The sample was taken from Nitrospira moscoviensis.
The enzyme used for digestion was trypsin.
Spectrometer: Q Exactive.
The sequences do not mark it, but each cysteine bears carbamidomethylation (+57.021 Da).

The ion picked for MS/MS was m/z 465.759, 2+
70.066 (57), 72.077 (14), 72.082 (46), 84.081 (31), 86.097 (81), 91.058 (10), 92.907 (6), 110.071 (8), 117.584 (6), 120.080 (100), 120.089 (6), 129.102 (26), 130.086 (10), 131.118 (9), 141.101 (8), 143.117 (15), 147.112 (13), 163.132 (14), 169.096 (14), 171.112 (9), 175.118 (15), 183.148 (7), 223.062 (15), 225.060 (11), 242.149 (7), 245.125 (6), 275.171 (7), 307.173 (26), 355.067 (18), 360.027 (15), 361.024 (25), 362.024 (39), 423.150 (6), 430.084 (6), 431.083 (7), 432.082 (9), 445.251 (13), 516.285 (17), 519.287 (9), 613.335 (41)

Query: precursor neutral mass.
It is 929.503 Da, since (m/z − 1.00728) × 2 gives that value.

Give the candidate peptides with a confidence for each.
GLFPAAAQR (99%)

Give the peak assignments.
  175.118 y1
  445.251 y4
  516.285 y5
  613.335 y6
  307.173 y6++
  171.112 b2
  143.117 a2
  141.101 PA-CO internal
  169.096 PA internal
  245.125 FP internal
  70.066 imm(P)
  86.097 imm(L/I)
  120.080 imm(F)

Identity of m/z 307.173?
The signal at m/z 307.173 corresponds to y6++, namely the last 6 residues (PAAAQR), charge 2+.

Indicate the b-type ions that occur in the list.
b2.

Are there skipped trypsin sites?
None present.

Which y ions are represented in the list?
y1, y4, y5 and y6.